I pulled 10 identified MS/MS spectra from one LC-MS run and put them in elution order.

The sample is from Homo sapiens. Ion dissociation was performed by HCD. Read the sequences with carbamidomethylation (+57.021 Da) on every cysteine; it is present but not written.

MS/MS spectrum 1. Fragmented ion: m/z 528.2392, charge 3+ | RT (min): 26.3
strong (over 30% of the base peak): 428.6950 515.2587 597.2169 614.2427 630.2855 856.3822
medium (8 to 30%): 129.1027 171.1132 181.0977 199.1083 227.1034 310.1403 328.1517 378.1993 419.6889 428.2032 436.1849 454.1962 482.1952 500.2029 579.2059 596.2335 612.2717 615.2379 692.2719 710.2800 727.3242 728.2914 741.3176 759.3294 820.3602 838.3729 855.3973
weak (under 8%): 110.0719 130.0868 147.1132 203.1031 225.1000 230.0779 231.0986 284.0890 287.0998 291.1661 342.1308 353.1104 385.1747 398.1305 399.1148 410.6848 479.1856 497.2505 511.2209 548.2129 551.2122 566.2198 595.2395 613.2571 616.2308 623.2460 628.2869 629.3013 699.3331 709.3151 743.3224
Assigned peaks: y1 at 147.1132, y3 at 291.1661, y4 at 378.1993, y5 at 515.2587, y6 at 630.2855, y7 at 759.3294, y8 at 856.3822, y8++ at 428.6950, y12++ at 628.2869, y14++ at 743.3224, b2 at 199.1083, b3 at 328.1517, b4 at 385.1747, b5 at 500.2029, b6 at 614.2427, b7 at 727.3242, y1-H2O at 129.1027, y1-NH3 at 130.0868, y5-H2O at 497.2505, y6-H2O at 612.2717, y6-NH3 at 613.2571, y7-H2O at 741.3176, y8-H2O at 838.3729, y8-H2O++ at 419.6889, b2-H2O at 181.0977, b3-H2O at 310.1403, b6-H2O at 596.2335, b6-NH3 at 597.2169, b7-H2O at 709.3151, a2 at 171.1132, a7 at 699.3331, internal TE-CO at 203.1031, internal HS at 225.1000, internal PE at 227.1034, internal DN at 230.0779, internal TE at 231.0986, internal GDN at 287.0998, internal PEN(deam) at 342.1308, internal PEN(deam)HS at 566.2198, internal PEN(deam)HSG at 623.2460, imm. H at 110.0719
Interpretation: PTEGDNLPEN(deam)HSGSK (0.99)
Modifications: deamidation on N10
Monoisotopic mass: 1581.6907 Da
Protein's organism: Homo sapiens
Order not fixed by the main ion series: G13-S14

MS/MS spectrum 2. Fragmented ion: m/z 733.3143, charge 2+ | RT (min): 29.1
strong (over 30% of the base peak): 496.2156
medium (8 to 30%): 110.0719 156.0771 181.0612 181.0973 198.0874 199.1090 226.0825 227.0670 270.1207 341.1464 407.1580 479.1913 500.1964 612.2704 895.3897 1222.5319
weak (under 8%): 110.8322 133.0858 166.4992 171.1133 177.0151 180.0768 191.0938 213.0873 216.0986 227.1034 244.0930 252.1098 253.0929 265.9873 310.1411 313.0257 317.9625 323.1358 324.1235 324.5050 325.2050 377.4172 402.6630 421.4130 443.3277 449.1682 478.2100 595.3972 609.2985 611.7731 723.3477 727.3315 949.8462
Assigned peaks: y1 at 156.0771, y2 at 270.1207, y4 at 496.2156, y5 at 609.2985, y6 at 723.3477, y8 at 895.3897, y11 at 1222.5319, y11++ at 611.7731, b2 at 244.0930, b3 at 341.1464, y2-H2O at 252.1098, y2-NH3 at 253.0929, y4-H2O at 478.2100, y4-NH3 at 479.1913, b2-H2O at 226.0825, b2-NH3 at 227.0670, b3-H2O at 323.1358, b3-NH3 at 324.1235, a2 at 216.0986, internal PT-CO at 171.1133, internal PT-H2O at 181.0973, internal PT at 199.1090, internal DP at 213.0873, internal PE at 227.1034, internal PTEGD at 500.1964, imm. H at 110.0719, y11++ isotope at 612.2704
Interpretation: QDPTEGDNLPENH (0.99)
Modifications: none
Monoisotopic mass: 1464.6117 Da
Protein's organism: Homo sapiens
Order not fixed by the main ion series: Q1-D2, T4-E5, G6-D7, P10-E11

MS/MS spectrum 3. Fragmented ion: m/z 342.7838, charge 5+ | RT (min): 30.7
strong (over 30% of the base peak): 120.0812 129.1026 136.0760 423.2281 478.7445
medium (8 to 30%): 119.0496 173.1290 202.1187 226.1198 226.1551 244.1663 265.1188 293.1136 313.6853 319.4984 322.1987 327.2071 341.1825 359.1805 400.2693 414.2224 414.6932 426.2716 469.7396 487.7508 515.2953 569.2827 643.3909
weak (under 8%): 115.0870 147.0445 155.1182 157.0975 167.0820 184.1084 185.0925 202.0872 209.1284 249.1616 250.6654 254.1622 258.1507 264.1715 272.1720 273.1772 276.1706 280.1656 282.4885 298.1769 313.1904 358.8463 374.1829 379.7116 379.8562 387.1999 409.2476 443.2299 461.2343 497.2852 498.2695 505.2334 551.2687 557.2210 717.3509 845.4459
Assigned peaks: y2 at 244.1663, y3 at 400.2693, y4 at 515.2953, y4++ at 258.1507, y5 at 643.3909, y5++ at 322.1987, y6++ at 379.7116, y7 at 845.4459, y7++ at 423.2281, y7+++ at 282.4885, y8++ at 487.7508, y9++ at 569.2827, y9+++ at 379.8562, b2 at 276.1706, y1-H2O at 129.1026, y2-H2O at 226.1551, y4-H2O at 497.2852, y4-NH3 at 498.2695, y5-H2O++ at 313.1904, y5-NH3++ at 313.6853, y7-H2O++ at 414.2224, y8-H2O++ at 478.7445, b4-NH3 at 443.2299, internal PS-CO at 157.0975, internal PS-H2O at 167.0820, internal PS at 185.0925, internal RP at 254.1622, internal YE-CO at 265.1188, internal PSL-H2O at 280.1656, internal YE at 293.1136, internal PSL at 298.1769, internal KPSL at 426.2716, imm. F at 120.0812, imm. Y at 136.0760
Interpretation: FKPSLYESDKDRPK (0.99)
Modifications: none
Monoisotopic mass: 1708.8784 Da
Protein's organism: Homo sapiens
Order not fixed by the main ion series: F1-K2, P3-L5, P13-K14

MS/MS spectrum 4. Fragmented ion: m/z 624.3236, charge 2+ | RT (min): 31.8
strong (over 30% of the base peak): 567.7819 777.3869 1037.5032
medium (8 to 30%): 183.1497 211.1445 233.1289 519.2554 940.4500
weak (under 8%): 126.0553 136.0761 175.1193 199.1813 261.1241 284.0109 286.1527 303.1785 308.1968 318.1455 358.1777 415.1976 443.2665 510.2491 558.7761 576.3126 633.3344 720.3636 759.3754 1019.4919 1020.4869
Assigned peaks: y1 at 175.1193, y2 at 303.1785, y5 at 576.3126, y6 at 633.3344, y7 at 720.3636, y8 at 777.3869, y9 at 940.4500, y10 at 1037.5032, y10++ at 519.2554, y11++ at 567.7819, b2 at 211.1445, b3 at 308.1968, b8 at 759.3754, y2-NH3 at 286.1527, y10-H2O at 1019.4919, y10-H2O++ at 510.2491, y11-H2O++ at 558.7761, a2 at 183.1497, internal PY-CO at 233.1289, internal PY at 261.1241, internal PYG at 318.1455, internal PPY at 358.1777, internal PPYG at 415.1976, imm. Y at 136.0761
Interpretation: LPPYGSGSSVQR (0.99)
Modifications: none
Monoisotopic mass: 1246.6306 Da
Protein's organism: Homo sapiens
Order not fixed by the main ion series: S9-V10

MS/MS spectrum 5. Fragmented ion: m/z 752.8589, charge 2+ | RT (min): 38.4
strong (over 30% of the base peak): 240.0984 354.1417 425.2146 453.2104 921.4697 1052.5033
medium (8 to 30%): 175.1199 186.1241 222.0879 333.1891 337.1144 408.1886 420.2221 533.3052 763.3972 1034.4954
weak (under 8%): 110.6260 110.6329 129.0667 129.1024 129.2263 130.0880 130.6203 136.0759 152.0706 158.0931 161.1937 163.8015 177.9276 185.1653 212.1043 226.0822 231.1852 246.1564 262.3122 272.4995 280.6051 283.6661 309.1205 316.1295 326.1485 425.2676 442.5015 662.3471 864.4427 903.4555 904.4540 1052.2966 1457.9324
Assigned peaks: y1 at 175.1199, y2 at 246.1564, y3 at 333.1891, y4 at 420.2221, y5 at 533.3052, y6 at 662.3471, y7 at 763.3972, y8 at 864.4427, y9 at 921.4697, y10 at 1052.5033, b2 at 240.0984, b3 at 354.1417, b4 at 453.2104, y1-NH3 at 158.0931, y9-H2O at 903.4555, y10-H2O at 1034.4954, b2-H2O at 222.0879, b3-NH3 at 337.1144, a2 at 212.1043, a3 at 326.1485, a4 at 425.2146
Interpretation: (pyro)-QQNVMGTTEISSAR (0.99)
Modifications: cyclisation to pyroglutamate on the N-terminus
Monoisotopic mass: 1503.6988 Da
Protein's organism: Homo sapiens
Order not fixed by the main ion series: Q1-Q2

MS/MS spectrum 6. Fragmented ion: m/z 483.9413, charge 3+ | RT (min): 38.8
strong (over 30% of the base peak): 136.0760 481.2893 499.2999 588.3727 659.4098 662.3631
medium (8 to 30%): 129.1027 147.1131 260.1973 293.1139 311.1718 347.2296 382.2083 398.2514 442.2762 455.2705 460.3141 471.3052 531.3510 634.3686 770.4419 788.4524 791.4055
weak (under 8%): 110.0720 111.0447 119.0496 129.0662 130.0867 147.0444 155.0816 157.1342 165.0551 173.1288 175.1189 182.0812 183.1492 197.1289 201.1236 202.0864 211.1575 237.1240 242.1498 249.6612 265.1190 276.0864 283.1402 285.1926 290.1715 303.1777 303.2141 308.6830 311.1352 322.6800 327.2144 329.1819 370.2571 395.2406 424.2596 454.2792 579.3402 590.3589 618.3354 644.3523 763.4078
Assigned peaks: y1 at 147.1131, y2 at 260.1973, y3 at 347.2296, y4 at 460.3141, y5 at 531.3510, y6 at 588.3727, y7 at 659.4098, y8 at 788.4524, b3 at 327.2144, b4 at 398.2514, b5 at 499.2999, b6 at 662.3631, b7 at 791.4055, y1-H2O at 129.1027, y1-NH3 at 130.0867, y8-H2O at 770.4419, b5-H2O at 481.2893, b6-H2O at 644.3523, b6-H2O++ at 322.6800, a4 at 370.2571, a5 at 471.3052, a6 at 634.3686, a7 at 763.4078, internal AG at 129.0662, internal LS-CO at 173.1288, internal LS at 201.1236, internal TY-CO at 237.1240, internal VAA at 242.1498, internal TY at 265.1190, internal YE at 293.1139, internal GALS at 329.1819, imm. Y at 136.0760
Interpretation: RVAATYEAGALSLK (0.99)
Modifications: none
Monoisotopic mass: 1448.7987 Da
Protein's organism: Homo sapiens
Order not fixed by the main ion series: R1-A3

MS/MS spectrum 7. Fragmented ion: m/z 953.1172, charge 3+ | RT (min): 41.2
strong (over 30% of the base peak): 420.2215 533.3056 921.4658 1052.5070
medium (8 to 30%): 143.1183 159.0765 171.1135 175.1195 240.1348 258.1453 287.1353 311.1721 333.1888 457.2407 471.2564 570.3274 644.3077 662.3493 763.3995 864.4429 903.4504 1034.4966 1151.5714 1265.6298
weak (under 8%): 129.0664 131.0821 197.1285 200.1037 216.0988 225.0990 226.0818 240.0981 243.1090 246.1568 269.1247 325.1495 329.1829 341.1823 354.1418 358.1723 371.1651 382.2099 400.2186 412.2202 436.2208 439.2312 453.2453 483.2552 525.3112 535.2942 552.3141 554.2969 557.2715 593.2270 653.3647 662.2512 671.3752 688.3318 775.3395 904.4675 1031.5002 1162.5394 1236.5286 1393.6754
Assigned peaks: y1 at 175.1195, y2 at 246.1568, y3 at 333.1888, y4 at 420.2215, y5 at 533.3056, y6 at 662.3493, y7 at 763.3995, y8 at 864.4429, y9 at 921.4658, y10 at 1052.5070, y11 at 1151.5714, y12 at 1265.6298, y13 at 1393.6754, b2 at 171.1135, b3 at 258.1453, b4 at 329.1829, b5 at 457.2407, b6 at 570.3274, b7 at 671.3752, b11 at 1031.5002, b12 at 1162.5394, y9-H2O at 903.4504, y10-H2O at 1034.4966, y13-H2O++ at 688.3318, b3-H2O at 240.1348, b4-H2O at 311.1721, b5-H2O at 439.2312, b6-H2O at 552.3141, b7-H2O at 653.3647, a2 at 143.1183, internal SA-CO at 131.0821, internal SA at 159.0765, internal AQ at 200.1037, internal SQ at 216.0988, internal QN at 243.1090, internal SAQ-H2O at 269.1247, internal SAQ at 287.1353, internal SAQI at 400.2186
Interpretation: AVSAQITSSDAMSSQQNVMGTTEISSAR (0.99)
Modifications: none
Monoisotopic mass: 2856.3230 Da
Protein's organism: Homo sapiens
Order not fixed by the main ion series: A1-V2, S8-A11, S13-Q15

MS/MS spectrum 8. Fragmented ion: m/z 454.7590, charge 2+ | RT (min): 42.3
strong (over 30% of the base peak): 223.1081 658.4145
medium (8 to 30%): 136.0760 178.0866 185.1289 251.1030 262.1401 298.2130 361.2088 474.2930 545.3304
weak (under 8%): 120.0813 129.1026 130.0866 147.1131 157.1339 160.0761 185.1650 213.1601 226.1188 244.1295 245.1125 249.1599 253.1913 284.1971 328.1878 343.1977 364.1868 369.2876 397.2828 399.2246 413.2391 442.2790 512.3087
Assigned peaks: y1 at 147.1131, y2 at 262.1401, y3 at 361.2088, y4 at 474.2930, y5 at 545.3304, y6 at 658.4145, b2 at 251.1030, b3 at 364.1868, y1-H2O at 129.1026, y1-NH3 at 130.0866, y2-H2O at 244.1295, y2-NH3 at 245.1125, y3-H2O at 343.1977, a2 at 223.1081, internal LA-CO at 157.1339, internal LA at 185.1289, internal LV-CO at 185.1650, internal LV at 213.1601, internal ALV at 284.1971, internal LAL at 298.2130, internal LVD at 328.1878, internal LALV at 397.2828, internal ALVD at 399.2246, imm. Y at 136.0760
Interpretation: SYLALVDK (0.99)
Modifications: none
Monoisotopic mass: 907.5015 Da
Protein's organism: Homo sapiens
Order not fixed by the main ion series: S1-Y2

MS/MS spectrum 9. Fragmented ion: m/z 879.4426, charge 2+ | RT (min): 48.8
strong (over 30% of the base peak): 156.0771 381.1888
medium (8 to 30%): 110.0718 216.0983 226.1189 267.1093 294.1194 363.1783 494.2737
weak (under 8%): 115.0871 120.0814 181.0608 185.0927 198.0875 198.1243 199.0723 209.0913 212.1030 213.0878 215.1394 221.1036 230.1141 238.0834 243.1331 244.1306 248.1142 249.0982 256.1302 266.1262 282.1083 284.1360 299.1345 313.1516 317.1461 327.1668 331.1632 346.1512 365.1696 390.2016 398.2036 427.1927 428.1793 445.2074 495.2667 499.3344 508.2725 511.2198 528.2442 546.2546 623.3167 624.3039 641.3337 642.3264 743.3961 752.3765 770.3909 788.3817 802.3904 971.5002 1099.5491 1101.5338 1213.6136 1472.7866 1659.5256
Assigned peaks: y1 at 156.0771, y2 at 284.1360, y3 at 381.1888, y4 at 494.2737, y6 at 770.3909, y9 at 1099.5491, b2 at 216.0983, b3 at 317.1461, b4 at 445.2074, b5 at 546.2546, b7 at 788.3817, y2-H2O at 266.1262, y2-NH3 at 267.1093, y3-H2O at 363.1783, y6-H2O at 752.3765, b2-H2O at 198.0875, b2-NH3 at 199.0723, b3-H2O at 299.1345, b4-H2O at 427.1927, b4-NH3 at 428.1793, b5-H2O at 528.2442, internal PQ-CO at 198.1243, internal QT-H2O at 212.1030, internal TL at 215.1394, internal PQ at 226.1189, internal QT at 230.1141, internal LE at 243.1331, internal TQT-H2O at 313.1516, internal TQT at 331.1632, internal LEF at 390.2016, imm. H at 110.0718, imm. F at 120.0814
Interpretation: SQTQTLESLEFIPQH (0.99)
Modifications: none
Monoisotopic mass: 1756.8632 Da
Protein's organism: Homo sapiens
Order not fixed by the main ion series: S1-Q2, S8-L9, E10-F11

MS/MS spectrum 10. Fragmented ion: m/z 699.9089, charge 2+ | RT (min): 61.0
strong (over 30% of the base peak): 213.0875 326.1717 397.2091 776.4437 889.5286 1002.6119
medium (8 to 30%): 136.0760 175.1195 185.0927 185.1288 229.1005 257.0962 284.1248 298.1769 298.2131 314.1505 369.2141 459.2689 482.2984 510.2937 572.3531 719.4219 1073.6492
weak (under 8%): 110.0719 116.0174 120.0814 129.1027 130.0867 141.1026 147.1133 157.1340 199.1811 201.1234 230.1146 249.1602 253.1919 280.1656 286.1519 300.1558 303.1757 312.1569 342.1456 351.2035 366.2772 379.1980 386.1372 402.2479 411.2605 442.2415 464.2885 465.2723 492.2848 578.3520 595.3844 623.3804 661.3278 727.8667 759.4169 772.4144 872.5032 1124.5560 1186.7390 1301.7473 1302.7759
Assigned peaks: y1 at 175.1195, y2 at 303.1757, y3 at 402.2479, y4 at 459.2689, y5 at 572.3531, y6 at 719.4219, y7 at 776.4437, y8 at 889.5286, y9 at 1002.6119, y10 at 1073.6492, y11 at 1186.7390, b2 at 213.0875, b3 at 326.1717, b4 at 397.2091, b5 at 510.2937, b6 at 623.3804, y2-NH3 at 286.1519, y4-NH3 at 442.2415, y7-NH3 at 759.4169, y8-NH3 at 872.5032, b4-H2O at 379.1980, b5-H2O at 492.2848, a2 at 185.0927, a3 at 298.1769, a4 at 369.2141, a5 at 482.2984, a6 at 595.3844, internal IA-CO at 157.1340, internal IA at 185.1288, internal IAL at 298.2131, internal DIA at 300.1558, imm. F at 120.0814
Interpretation: PDIALLGFLGVQR (0.99)
Modifications: none
Monoisotopic mass: 1397.8031 Da
Protein's organism: Homo sapiens
Order not fixed by the main ion series: P1-D2